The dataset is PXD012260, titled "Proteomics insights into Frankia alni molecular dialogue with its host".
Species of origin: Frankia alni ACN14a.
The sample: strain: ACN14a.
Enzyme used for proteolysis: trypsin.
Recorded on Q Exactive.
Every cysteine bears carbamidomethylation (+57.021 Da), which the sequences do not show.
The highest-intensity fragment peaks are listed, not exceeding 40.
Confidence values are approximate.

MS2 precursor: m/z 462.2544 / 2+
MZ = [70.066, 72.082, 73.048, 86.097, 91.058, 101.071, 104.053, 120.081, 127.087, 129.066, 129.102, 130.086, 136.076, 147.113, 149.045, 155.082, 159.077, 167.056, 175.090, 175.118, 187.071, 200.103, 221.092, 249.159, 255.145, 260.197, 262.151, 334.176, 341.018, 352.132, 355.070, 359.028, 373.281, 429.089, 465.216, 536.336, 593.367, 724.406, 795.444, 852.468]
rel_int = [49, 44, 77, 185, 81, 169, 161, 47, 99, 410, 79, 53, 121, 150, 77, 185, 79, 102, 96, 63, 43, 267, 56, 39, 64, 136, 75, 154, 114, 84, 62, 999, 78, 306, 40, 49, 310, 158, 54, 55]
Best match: AGAMGYLLK
P(correct): 99%
Runners-up: none
Molecular formula: C42H70N10O11S
Calculated mass: 922.4946 Da
Error: -0.4 ppm
Explained intensity: 50%
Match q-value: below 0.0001
Source protein: Uncharacterized protein (FRAAL1304, Q0RR57)
Taxon: Frankia alni
Precursor neutral mass: 922.494 Da
Interpreted peaks: imm(L/I) (86.097); a(2) (101.071); imm(M) (104.053); b(2) (129.066); y(1)-H2O (129.102); y(1)-NH3 (130.086); imm(Y) (136.076); y(1) (147.113); b(3) (200.103); GY internal (221.092); y(2) (260.197); GYL internal (334.176); MGY internal (352.132); y(3) (373.281); MGYL internal (465.216); y(5) (593.367); y(6) (724.406); y(7) (795.444); y(8) (852.468)